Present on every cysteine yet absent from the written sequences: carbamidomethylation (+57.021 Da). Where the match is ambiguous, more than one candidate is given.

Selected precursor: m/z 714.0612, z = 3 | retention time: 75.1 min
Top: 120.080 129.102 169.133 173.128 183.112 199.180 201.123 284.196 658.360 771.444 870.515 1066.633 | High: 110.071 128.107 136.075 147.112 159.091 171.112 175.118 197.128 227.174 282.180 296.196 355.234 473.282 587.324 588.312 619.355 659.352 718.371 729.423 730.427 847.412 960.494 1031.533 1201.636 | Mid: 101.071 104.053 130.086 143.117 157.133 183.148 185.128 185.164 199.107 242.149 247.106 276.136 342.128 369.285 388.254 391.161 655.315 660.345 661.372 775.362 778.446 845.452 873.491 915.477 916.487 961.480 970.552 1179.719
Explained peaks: 175.118 -> y(1) +R; 473.282 -> y(4) +GQI; 587.324 -> y(5) +N; 658.360 -> y(6) +A; 771.444 -> y(7) +L; 870.515 -> y(8) +V; 1066.633 -> y(10) +PV; 1179.719 -> y(11) +L; 201.123 -> b(2) +VT; 183.112 -> b(2)-H2O; 282.180 -> b(3)-H2O; 173.128 -> a(2); 284.196 -> internal VLA; 296.196 -> internal PVV; 391.161 -> internal DM[+15.9949]K; 101.071 -> imm Q; 104.053 -> imm M
ID: VTVN[+0.9840]GVDM[+15.9949]KLPVVLANGQIR
Match confidence: favoured
Alternatives: none
Observed mass: 2139.162 Da

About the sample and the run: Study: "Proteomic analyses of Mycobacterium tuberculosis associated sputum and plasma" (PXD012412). The study's record names Mycobacterium tuberculosis and Homo sapiens. Recorded for this sample: extract: FASP tryptic digest. Protease used: trypsin. Mass spectrometer Q Exactive, fragmentation HCD.